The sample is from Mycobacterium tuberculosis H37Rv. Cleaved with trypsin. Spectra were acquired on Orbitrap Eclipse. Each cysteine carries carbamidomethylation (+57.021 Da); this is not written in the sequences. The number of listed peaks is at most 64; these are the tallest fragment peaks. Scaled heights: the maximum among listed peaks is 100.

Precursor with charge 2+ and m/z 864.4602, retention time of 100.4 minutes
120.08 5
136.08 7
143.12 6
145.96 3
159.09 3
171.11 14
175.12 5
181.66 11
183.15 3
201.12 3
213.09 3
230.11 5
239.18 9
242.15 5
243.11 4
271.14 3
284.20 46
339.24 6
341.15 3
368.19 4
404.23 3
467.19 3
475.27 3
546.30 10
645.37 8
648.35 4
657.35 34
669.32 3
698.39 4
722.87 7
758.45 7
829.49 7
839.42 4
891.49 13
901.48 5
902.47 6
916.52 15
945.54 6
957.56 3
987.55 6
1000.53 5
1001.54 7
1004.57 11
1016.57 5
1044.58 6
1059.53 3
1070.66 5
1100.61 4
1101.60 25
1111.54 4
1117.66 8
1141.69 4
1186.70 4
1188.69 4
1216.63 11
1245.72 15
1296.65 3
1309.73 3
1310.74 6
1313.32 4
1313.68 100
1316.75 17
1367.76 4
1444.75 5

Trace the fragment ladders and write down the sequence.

Precursor at m/z 864.4602 and 2+, hence neutral mass 1726.906 Da.

The y ions, taken from the C-terminus, build up from water plus a proton (19.018):
y1 175.12: +156.10 = R
y 404.23: +229.11 = a gap (could be Q + T, in either order)
y 475.27: +71.04 = A
y 546.30: +71.03 = A
y 645.37: +99.07 = V
y 758.45: +113.08 = L/I
y 829.49: +71.04 = A
y 916.52: +87.03 = S
y 987.55: +71.03 = A
y 1044.58: +57.03 = G
y 1101.60: +57.02 = G
y 1216.63: +115.03 = D
y 1313.68: +97.05 = P
Interval from the last y ion to the full peptide (MH+): 414.23 = a gap, left open

Beginning at a proton (1.007), read the b ions from the N-terminus:
b2 171.11: +170.10 = a gap (could be A + V, or G + L/I, in either order)
b3 284.20: +113.09 = L/I

Across the two ladders, b 284.20 to the complement of y 1313.68: 131.04 = M

That gives <170.10>LMPDGGASALVAA<229.11>R; these steps do not settle the rest. Each L may be isoleucine.

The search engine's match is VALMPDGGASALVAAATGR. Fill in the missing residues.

- VA: calculated 170.106, observed 170.10
- ATG: calculated 229.106, observed 229.11
Total: 1726.904 Da calculated, 1726.906 Da from the precursor.

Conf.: almost certain, 99%
Annotated peaks: 1313.68 is y15, 284.20 is b3, 657.35 is y15²⁺, 1101.60 is y13, 916.52 is y10, 171.11 is b2, 1216.63 is y14, 546.30 is y6, 645.37 is y7, 722.87 is y16²⁺, 758.45 is y8, 829.49 is y9, 1044.58 is y12, 987.55 is y11, 143.12 is a2, 230.11 is int(ASA), 242.15 is int(VAA), 175.12 is y1, 475.27 is y5, 404.23 is y4, 213.09 is int(PD), 1296.65 is y15-NH3